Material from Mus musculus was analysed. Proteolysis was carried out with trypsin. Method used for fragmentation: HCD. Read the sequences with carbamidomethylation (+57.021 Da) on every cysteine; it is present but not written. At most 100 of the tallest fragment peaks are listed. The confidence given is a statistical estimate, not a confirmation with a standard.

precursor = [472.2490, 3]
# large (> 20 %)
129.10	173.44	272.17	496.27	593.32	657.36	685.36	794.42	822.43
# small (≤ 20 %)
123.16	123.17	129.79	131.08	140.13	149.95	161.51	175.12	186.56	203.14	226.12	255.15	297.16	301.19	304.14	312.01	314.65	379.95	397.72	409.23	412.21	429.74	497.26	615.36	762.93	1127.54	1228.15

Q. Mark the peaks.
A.
175.12 y1
272.17 y2
409.23 y3
496.27 y4
593.32 y5
297.16 y5 2+
685.36 b6
822.43 b7
255.15 y2-NH3
131.08 a2
657.36 a6

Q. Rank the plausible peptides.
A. SALRQEHPSHPR (confidence 99%)

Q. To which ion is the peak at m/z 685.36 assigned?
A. Identity of m/z 685.36: b6 - the first 6 residues (SALRQE), charge 1+.

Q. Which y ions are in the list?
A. y1, y2, y3, y4 and y5.

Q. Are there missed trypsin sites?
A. 1 found, after R4.